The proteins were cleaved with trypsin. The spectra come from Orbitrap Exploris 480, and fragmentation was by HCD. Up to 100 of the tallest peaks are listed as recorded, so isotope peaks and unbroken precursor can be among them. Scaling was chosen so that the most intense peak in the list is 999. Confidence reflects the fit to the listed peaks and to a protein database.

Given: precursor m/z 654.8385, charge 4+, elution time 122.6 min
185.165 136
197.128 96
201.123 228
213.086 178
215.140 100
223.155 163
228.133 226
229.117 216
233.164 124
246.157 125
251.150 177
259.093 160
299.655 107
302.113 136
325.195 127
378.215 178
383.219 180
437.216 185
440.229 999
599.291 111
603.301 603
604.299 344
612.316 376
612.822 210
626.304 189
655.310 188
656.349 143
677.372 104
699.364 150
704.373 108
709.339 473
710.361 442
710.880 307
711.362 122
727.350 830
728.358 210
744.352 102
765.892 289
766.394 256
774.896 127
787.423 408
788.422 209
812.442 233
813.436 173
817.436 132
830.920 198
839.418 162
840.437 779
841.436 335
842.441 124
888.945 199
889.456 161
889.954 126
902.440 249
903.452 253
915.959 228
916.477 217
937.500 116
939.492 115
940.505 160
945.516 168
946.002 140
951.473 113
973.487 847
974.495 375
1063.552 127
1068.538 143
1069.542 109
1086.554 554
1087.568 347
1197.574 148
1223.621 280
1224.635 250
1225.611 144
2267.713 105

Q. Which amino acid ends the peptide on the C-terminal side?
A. Arginine (R).

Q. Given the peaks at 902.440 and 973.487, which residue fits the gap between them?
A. Spacing 71.047 -> alanine (A), residue mass 71.037.

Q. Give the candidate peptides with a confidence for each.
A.
* RPADWTLVEEPVHLADALYGHAR 0.99

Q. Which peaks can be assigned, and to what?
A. 246.157 [y2], 383.219 [y3], 603.301 [y5], 787.423 [y7], 902.440 [y8], 973.487 [y9], 1086.554 [y10], 1223.621 [y11], 612.316 [y11^2], 774.896 [y14^2], 839.418 [y15^2], 888.945 [y16^2], 325.195 [b3], 440.229 [b4], 626.304 [b5], 727.350 [b6], 840.437 [b7], 939.492 [b8], 1068.538 [b9], 1197.574 [b10], 599.291 [b10^2], 765.892 [b13^2], 699.364 [y6-NH3], 830.920 [y15-NH3^2], 709.339 [b6-H2O], 812.442 [a7], 197.128 [PV internal], 201.123 [VE-CO internal], 215.140 [TL internal], 223.155 [HL-CO internal], 229.117 [VE internal], 251.150 [HL internal], 259.093 [EE internal], 302.113 [DW internal], 437.216 [HLAD internal], 604.299 [y5+i], 612.822 [y11^2+i], 728.358 [b6+i], 766.394 [b13^2+i], 788.422 [y7+i], 841.436 [b7+i], 842.441 [b7+2i], 974.495 [y9+i], 1069.542 [b9+i], 1224.635 [y11+i]

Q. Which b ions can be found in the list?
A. b3, b4, b5, b6, b7, b8, b9, b10 and b13.

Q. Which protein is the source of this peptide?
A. Bifunctional adenosylcobalamin biosynthesis protein (cobU, Q1LJM4), residues 81 to 103.

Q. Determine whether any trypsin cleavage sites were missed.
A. No site was missed.

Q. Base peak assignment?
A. m/z 440.229 represents b4, namely the first 4 residues (RPAD), charge 1+.